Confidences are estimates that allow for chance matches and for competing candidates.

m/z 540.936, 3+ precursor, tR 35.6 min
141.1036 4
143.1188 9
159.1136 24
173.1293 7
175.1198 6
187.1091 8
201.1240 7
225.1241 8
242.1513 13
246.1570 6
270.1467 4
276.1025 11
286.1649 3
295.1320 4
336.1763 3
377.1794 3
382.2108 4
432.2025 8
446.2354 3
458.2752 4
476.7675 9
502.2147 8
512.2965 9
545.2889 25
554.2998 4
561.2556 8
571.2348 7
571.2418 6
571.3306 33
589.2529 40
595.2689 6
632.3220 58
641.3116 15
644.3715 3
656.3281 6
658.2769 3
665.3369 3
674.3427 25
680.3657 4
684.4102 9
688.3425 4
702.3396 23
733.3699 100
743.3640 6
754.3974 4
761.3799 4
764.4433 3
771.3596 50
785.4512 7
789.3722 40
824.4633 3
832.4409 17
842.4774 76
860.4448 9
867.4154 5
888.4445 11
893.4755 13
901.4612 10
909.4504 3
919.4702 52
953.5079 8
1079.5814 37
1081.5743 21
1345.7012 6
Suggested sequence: C[+57.0215]RGQSISVTSIRPC[+57.0215]
Conf.: very high, 99%
Mods: carbamidomethylation on C1 and carbamidomethylation on C14 | Elemental formula: C64H113N23O22S2 | Theoretical neutral mass: 1619.7872 Da | Matched intensity: 60% | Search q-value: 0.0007 | Species: Homo sapiens | Neutral mass: 1619.786 Da | Cleavage: one end was not made by the enzyme
Labelled peaks:
141.1036 4 none
143.1188 9 none
159.1136 24 internal SV-CO
173.1293 7 internal SI-CO
175.1198 6 none
187.1091 8 internal SV
201.1240 7 internal SI
225.1241 8 none
242.1513 13 none
246.1570 6 none
270.1467 4 none
276.1025 11 y2
286.1649 3 none
295.1320 4 b5++
336.1763 3 none
377.1794 3 none
382.2108 4 none
432.2025 8 y3
446.2354 3 none
458.2752 4 internal TSIR
476.7675 9 none
502.2147 8 none
512.2965 9 none
545.2889 25 y4
554.2998 4 none
561.2556 8 a5
571.2348 7 none
571.2418 6 b5-H2O
571.3306 33 none
589.2529 40 b5
595.2689 6 none
632.3220 58 y5
641.3116 15 none
644.3715 3 none
656.3281 6 none
658.2769 3 none
665.3369 3 none
674.3427 25 a6
680.3657 4 none
684.4102 9 none
688.3425 4 none
702.3396 23 b6
733.3699 100 y6
743.3640 6 none
754.3974 4 none
761.3799 4 a7
764.4433 3 none
771.3596 50 b7-H2O
785.4512 7 none
789.3722 40 b7
824.4633 3 none
832.4409 17 y7
842.4774 76 none
860.4448 9 a8
867.4154 5 none
888.4445 11 b8
893.4755 13 none
901.4612 10 y8-H2O
909.4504 3 none
919.4702 52 y8
953.5079 8 none
1079.5814 37 none
1081.5743 21 none
1345.7012 6 b12

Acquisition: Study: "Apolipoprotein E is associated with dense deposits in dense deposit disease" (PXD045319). This sample is of Homo sapiens origin. Conditions of this sample: material: laser-microdissected glomeruli (FFPE kidney biopsy); clinical group: dense deposit disease. The proteins had been digested by trypsin.